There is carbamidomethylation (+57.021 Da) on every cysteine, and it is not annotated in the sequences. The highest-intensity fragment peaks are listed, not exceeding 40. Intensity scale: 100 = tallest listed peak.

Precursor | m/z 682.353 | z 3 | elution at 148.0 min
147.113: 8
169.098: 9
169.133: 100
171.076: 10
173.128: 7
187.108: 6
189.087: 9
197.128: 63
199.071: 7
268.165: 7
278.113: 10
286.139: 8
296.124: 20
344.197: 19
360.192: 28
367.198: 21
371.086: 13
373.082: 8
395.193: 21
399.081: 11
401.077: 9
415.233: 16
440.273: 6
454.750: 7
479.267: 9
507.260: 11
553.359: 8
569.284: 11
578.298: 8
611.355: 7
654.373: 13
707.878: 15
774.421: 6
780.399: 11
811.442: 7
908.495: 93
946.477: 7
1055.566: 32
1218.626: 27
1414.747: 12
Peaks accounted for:
ion	m/z
y(1)	147.113
y(3)	440.273
y(4)	553.359
y(6)	811.442
y(7)	908.495
y(7)^2	454.750
y(8)	1055.566
y(9)	1218.626
y(11)	1414.747
y(11)^2	707.878
b(2)-18	199.071
b(3)-18	296.124
b(4)-18	395.193
a(2)	189.087
a(3)	286.139
int(APV)	268.165
int(PVF)	344.197
int(PVY)	360.192
int(PVFA)	415.233
int(PVYF)	507.260
int(PVFAPV)	611.355
Best match: ESPVFAPVYFPEELHRK - confident, 99%
Mods: none; Molecular formula: C97H141N23O26; Calculated monoisotopic mass: 2044.0418 Da; Protein match: Heme oxygenase 1 (HMOX1, P09601); Order not fixed by the main ion series: E1-A6, P7-V8, H15-R16

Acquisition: The sample comes from Homo sapiens. Digestion of the proteins employed trypsin. For these spectra the fragmentation method was HCD.